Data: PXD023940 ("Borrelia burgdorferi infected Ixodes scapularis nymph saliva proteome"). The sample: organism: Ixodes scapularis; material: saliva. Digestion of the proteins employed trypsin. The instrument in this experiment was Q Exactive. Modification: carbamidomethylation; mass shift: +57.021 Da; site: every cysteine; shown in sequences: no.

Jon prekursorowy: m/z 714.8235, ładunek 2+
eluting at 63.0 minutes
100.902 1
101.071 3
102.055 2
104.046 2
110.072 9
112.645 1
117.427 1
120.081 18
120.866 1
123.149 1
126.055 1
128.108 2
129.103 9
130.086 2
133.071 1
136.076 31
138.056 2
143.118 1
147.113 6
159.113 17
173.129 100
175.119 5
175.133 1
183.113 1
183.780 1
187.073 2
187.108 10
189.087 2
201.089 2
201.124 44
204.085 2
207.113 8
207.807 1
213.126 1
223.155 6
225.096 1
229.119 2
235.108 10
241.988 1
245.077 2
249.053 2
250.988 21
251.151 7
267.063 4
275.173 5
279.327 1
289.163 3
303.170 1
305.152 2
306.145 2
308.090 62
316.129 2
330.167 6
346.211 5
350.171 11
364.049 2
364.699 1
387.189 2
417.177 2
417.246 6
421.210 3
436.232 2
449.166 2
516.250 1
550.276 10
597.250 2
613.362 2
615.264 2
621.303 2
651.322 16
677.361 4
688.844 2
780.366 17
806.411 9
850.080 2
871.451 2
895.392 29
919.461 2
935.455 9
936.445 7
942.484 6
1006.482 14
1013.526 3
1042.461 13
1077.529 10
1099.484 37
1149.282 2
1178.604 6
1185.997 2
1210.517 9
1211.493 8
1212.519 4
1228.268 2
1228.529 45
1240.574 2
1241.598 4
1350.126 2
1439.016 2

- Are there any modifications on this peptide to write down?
  No.

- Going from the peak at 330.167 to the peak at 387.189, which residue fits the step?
  The residue matching the gap of 57.022 is glycine (G), residue mass 57.021.

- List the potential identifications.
    TVEGFDETNFNR	0.99

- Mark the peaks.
  175.119 y1
289.163 y2
436.232 y3
550.276 y4
651.322 y5
780.366 y6
895.392 y7
1042.461 y8
1099.484 y9
1228.529 y10
201.124 b2
330.167 b3
387.189 b4
1210.517 y10-H2O
1211.493 y10-NH3
183.113 b2-H2O
516.250 b5-H2O
173.129 a2
187.073 internal-EG
229.119 internal-VE
245.077 internal-DE
449.166 internal-EGFD
102.055 immonium E
120.081 immonium F
Probable co-eluting peptide: SVYAAEEM(+15.99)LAAGAK (2+, m/z 713.85): y1 147.113, b2 187.108, y3 275.173, y4 346.211, b3 350.171, y5 417.246, b4 421.210, y8 806.411, y9 935.455, y11 1077.529